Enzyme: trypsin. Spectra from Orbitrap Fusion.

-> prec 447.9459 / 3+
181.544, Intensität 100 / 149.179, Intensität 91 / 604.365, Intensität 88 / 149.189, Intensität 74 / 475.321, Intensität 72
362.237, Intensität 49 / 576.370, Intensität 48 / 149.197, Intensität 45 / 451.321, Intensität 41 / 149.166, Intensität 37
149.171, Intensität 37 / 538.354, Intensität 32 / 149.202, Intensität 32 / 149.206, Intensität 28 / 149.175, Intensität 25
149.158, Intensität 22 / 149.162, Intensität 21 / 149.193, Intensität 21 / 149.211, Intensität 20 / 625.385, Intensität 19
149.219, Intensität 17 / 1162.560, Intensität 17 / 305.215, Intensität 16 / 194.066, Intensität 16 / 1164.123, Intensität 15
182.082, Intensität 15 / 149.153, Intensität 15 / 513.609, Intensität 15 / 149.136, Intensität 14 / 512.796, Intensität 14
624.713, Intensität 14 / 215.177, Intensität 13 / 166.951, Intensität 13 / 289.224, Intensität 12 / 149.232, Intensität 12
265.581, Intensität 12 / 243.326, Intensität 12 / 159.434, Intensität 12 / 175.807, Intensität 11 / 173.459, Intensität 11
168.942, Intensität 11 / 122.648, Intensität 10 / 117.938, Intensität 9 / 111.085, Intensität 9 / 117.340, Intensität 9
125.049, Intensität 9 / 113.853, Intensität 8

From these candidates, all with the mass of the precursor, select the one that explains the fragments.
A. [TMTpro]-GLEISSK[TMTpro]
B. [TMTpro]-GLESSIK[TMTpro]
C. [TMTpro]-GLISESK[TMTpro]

Option: A; peptide: [TMTpro]-GLEISSK[TMTpro]. Matched ions (b and y): 6 for A, 4 for B and 4 for C.

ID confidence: almost certain
Assigned peaks: cleaved tag (305.22); b1 (362.24); y1 (451.32); b2 (475.32); y2 (538.35); a3 (576.37); b3 (604.37); y3 (625.39)